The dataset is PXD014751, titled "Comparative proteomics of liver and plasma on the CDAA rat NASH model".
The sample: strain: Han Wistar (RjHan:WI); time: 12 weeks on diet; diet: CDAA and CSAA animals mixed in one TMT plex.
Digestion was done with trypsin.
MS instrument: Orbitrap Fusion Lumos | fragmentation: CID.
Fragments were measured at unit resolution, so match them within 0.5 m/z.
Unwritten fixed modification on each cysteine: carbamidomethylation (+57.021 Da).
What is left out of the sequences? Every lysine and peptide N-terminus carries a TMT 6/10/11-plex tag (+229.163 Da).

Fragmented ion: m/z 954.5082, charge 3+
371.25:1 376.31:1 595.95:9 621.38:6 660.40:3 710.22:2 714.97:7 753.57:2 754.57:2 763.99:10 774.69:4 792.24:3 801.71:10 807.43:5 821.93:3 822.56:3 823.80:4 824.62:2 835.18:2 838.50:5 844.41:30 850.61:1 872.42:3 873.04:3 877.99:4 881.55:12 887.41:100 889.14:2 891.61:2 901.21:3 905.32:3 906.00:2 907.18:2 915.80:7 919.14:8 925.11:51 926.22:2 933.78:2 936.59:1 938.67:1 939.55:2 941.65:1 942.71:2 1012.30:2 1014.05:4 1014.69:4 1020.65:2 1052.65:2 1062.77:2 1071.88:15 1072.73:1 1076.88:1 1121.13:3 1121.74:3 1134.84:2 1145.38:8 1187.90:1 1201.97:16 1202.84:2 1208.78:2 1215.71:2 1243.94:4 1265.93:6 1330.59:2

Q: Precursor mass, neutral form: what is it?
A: It is 2860.503 Da, since (m/z − 1.00728) × 3 gives that value.

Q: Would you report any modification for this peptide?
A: The answer is no.

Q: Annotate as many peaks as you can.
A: b(18)+++ = 887.41; b(19)+++ = 925.11; b(17)+++ = 844.41; b(16)++ = 1201.97; b(14)++ = 1071.88; b(18)-H2O+++ or b(18)-NH3+++ = 881.55; b(16)+++ = 801.71; b(15)+++ = 763.99; b(6)++ = 595.95; b(15)++ = 1145.38; b(3) = 621.38; b(17)++ = 1265.93; b(13)++ = 1014.05; b(9)++ = 821.93; b(7)++ = 660.40; b(10)++ = 872.42; b(11)++ = 901.21; y(17)++ = 1121.13; b(8)++ = 753.57

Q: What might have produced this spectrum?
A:
#1 YLDKPDEWHTGLLDFLQELA (confidence 0.99)

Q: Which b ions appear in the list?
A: b3, b6, b7, b8, b9, b10, b11, b13, b14, b15, b16, b17, b18 and b19.

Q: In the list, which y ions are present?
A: y17.